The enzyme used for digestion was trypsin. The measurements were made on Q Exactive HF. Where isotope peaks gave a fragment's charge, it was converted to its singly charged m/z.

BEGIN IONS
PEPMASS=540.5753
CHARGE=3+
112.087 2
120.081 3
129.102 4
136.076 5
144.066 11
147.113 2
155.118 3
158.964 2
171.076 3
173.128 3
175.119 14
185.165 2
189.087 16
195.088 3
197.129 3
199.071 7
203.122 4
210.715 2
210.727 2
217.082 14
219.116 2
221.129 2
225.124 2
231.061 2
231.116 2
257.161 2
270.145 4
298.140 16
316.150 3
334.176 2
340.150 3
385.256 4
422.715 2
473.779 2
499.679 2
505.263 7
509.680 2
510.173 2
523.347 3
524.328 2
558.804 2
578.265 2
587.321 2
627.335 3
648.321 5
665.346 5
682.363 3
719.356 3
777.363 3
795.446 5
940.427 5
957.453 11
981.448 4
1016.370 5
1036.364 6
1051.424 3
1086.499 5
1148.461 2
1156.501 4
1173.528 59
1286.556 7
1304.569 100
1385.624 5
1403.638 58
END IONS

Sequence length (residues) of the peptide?
Residue count: 13.

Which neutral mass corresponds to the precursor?
1618.704 Da [(m/z − 1.00728) × 3].

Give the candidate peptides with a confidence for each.
- DTVMSEYEYNGRR (prob. 0.99)

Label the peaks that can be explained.
112.087 [imm. R-NH3], 136.076 [imm. Y], 175.119 [y1], 189.087 [a2], 199.071 [b2-H2O], 203.122 [int(VM-CO)], 217.082 [b2], 231.116 [int(VM)], 298.140 [b3-H2O], 316.150 [b3], 578.265 [y9-H2O++], 648.321 [y5-NH3], 665.346 [y5], 777.363 [y6-NH3], 940.427 [y7-NH3], 957.453 [y7], 1086.499 [y8], 1156.501 [y9-NH3], 1173.528 [y9], 1286.556 [y10-H2O], 1304.569 [y10], 1385.624 [y11-H2O], 1403.638 [y11]

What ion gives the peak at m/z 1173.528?
The ion observed at m/z 1173.528 is y9. It represents the last 9 residues (SEYEYNGRR), charge 1+.

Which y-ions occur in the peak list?
y1, y5, y7, y8, y9, y10 and y11.